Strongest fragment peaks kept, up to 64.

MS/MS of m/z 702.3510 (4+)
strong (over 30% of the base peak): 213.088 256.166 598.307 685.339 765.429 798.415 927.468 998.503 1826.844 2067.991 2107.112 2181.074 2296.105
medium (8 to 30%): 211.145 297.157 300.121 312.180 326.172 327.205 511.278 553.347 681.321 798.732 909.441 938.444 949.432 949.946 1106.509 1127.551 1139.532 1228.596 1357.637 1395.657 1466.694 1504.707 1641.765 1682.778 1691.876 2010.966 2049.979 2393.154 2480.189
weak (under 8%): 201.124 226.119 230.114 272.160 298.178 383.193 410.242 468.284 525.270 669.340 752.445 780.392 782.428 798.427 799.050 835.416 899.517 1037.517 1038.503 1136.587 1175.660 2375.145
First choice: AALASPDLGLAGQHFETEAELSSAQHR
Conf.: 0.99
Alternatives: none found
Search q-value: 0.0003 | Source protein: Putative T7SS secretion signal domain-containing protein (SRIMR7_32845, A0ABY3Z9G0) | Species: Streptomyces rimosus | Precursor neutral mass: 2805.375 Da
Peak assignments:
201.124 → LS internal
213.088 → PD internal
256.166 → b3
272.160 → LAS internal
300.121 → SPD internal
312.180 → y2
326.172 → PDL internal
327.205 → b4
383.193 → PDLG internal
598.307 → y5
685.339 → y6
798.427 → y7
927.468 → y8
998.503 → y9
1127.551 → y10
1228.596 → y11
1357.637 → y12
1504.707 → y13
1641.765 → y14
1826.844 → y16
2010.966 → y18
2049.979 → y19-H2O
2067.991 → y19
2181.074 → y20
2296.105 → b23
2375.145 → y22-H2O
2393.154 → y22
2480.189 → y23

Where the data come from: The analysed material came from Streptomyces rimosus subsp. rimosus. Recorded for this sample: material: cells. Peptides were produced with trypsin as the protease. Spectrometer: Q Exactive HF. The software merged each recognised isotope cluster into one peak at charge 1.